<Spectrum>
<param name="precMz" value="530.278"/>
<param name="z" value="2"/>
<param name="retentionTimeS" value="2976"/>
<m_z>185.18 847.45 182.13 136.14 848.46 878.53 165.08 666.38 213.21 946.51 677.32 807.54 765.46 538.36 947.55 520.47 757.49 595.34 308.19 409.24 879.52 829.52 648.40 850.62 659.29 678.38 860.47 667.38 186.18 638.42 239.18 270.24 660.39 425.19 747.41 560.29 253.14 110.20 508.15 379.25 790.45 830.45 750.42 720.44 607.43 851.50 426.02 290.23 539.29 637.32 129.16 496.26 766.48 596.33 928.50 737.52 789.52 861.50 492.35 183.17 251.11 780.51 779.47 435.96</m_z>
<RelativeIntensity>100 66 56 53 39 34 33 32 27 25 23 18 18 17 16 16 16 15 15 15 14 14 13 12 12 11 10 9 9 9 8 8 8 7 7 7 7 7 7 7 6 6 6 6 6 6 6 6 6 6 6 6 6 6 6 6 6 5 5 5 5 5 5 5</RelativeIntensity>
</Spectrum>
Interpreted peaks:
- H immonium, 110.20
- Y immonium, 136.14
- y1-NH3, 165.08
- y1, 182.13
- a2, 185.18
- b2, 213.21
- y2, 253.14
- b3, 270.24
- a5, 492.35
- b5, 520.47
- y6-H2O, 659.29
- y6, 677.32
- y6 isotope, 678.38
- b7, 750.42
- a8, 779.47
- b8-H2O, 789.52
- y7, 790.45
- b8, 807.54
- y8-H2O, 829.52
- y8-H2O isotope, 830.45
- y8, 847.45
- y8 isotope, 848.46
- b9-H2O, 860.47
- b9-H2O isotope, 861.50
- b9, 878.53
- b9 isotope, 879.52
- y9-H2O, 928.50
- y9, 946.51
- y9 isotope, 947.55
Top hit: IVGIHTEGAY
Est. probability: 0.99
Molecular formula: C48H74N12O15; Bond coverage: 8 of 9; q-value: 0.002

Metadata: Digested with trypsin. Instrument: Orbitrap Fusion; fragmentation: HCD. Fragments were measured at unit resolution, so match them within 0.5 m/z.